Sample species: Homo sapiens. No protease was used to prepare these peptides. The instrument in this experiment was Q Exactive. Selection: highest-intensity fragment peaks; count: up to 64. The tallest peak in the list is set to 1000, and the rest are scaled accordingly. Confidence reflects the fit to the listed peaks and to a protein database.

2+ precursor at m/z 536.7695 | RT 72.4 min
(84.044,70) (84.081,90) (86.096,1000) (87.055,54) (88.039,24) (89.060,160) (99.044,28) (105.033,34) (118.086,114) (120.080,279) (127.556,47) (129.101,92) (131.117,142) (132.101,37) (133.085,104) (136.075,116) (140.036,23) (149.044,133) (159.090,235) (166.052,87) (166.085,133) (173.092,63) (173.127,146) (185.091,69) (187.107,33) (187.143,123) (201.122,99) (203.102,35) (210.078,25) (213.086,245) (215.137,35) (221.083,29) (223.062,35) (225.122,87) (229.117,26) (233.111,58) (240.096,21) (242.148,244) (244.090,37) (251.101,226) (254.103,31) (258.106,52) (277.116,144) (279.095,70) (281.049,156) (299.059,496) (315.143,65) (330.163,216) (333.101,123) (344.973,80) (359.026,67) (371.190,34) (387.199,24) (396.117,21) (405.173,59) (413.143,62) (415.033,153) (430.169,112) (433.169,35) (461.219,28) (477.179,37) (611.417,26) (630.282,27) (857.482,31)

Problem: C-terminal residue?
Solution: It is valine (V).

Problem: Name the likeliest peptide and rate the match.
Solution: SLWQDIPDV
Probability correct: 0.99

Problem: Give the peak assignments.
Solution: {"imm(Q-NH3)": 84.044, "imm(L/I)": 86.096, "imm(D)": 88.039, "y1": 118.086, "imm(W)": 159.090, "a2": 173.127, "b2": 201.122, "y2": 233.111, "y3": 330.163, "b3": 387.199, "internal WQD": 430.169, "b5": 630.282}

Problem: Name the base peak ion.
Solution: m/z 86.096 is assigned as imm(L/I), that is, the immonium ion of leucine or isoleucine.